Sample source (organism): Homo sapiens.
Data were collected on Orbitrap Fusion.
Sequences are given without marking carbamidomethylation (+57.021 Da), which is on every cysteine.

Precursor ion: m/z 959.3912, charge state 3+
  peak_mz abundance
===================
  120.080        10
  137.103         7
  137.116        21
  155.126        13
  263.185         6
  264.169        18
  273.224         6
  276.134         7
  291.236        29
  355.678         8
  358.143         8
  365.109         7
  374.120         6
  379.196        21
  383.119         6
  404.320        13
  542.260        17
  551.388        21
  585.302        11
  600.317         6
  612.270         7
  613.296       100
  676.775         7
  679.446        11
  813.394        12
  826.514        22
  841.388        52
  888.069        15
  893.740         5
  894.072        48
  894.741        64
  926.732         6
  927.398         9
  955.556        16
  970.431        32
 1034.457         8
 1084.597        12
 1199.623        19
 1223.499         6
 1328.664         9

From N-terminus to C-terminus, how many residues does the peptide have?
The peptide is 22 residues long.

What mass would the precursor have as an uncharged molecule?
Subtract 1.00728 from the m/z and multiply the result by 3: 2875.152 Da.

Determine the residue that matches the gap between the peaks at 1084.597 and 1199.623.
Difference 115.026, in line with aspartate (D) (residue mass 115.027).

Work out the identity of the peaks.
613.30 is b5 | 841.39 is b7 | 970.43 is b8 | 291.24 is y2 | 826.51 is y6 | 137.12 is y1-H2O | 551.39 is y4 | 379.20 is b3 | 1199.62 is y9 | 264.17 is b2 | 542.26 is b4 | 955.56 is y7 | 404.32 is y3 | 155.13 is y1 | 813.39 is a7 | 1084.60 is y8 | 679.45 is y5 | 585.30 is a5 | 120.08 is imm. F | 1328.66 is y10 | 355.68 is b6 2+ | 358.14 is int(PME) | 276.13 is int(FQ) | 374.12 is int(DEE) | 926.73 is parent-H3PO4 3+ | 273.22 is y2-H2O | 600.32 is y9 2+

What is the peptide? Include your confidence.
{"R(+10.01)PDYAPMES(+79.97)S(+79.97)DEEDEEFQFIK(+8.01)K(+8.01)": "high"}

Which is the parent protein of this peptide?
Microfibrillar-associated protein 1 (MFAP1, P55081), residues 44 to 65.

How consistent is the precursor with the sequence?
The calculated value is m/z 959.3922, and the resulting error is -1.0 ppm.

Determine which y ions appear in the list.
y1, y2, y3, y4, y5, y6, y7, y8, y9 and y10.